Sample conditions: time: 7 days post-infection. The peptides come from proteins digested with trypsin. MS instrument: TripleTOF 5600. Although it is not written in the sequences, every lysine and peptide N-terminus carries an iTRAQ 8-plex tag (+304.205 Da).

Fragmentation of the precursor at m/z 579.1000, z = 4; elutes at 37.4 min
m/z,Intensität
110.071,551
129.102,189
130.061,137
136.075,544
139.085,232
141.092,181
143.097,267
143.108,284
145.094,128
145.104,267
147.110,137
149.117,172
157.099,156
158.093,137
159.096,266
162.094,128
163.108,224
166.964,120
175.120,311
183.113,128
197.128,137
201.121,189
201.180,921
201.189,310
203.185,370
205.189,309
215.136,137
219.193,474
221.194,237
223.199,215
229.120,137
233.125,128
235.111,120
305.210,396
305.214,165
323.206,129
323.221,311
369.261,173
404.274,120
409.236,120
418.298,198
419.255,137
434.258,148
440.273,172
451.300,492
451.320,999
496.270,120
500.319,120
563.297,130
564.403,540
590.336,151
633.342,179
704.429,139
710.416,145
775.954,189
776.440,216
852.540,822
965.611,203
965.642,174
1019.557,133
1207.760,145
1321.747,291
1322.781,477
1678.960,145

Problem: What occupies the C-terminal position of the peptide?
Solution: K = lysine.

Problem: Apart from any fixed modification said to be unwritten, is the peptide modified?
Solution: No, none to report.

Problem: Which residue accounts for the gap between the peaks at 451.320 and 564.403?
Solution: They sit 113.083 apart, and that matches leucine or isoleucine (L/I) (residue mass 113.084).

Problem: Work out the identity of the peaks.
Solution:
451.320,y1 +K
564.403,y2 +L
369.261,b1++ +K
852.540,b2 +D
965.611,b3 +I
1207.760,b5 +LE
1322.781,b6 +D
775.954,b8++ +LD
1678.960,b9 +Q
305.214,whole tag

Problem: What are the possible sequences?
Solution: KDILEDLDQALK
Reliability: firm

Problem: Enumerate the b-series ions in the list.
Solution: b1, b2, b3, b5, b6, b8 and b9.

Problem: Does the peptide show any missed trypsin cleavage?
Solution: 1, after K1.

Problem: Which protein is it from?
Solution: Cystathionine gamma-lyase (CTH, A0ABI7Y2U1), residues 384 to 395.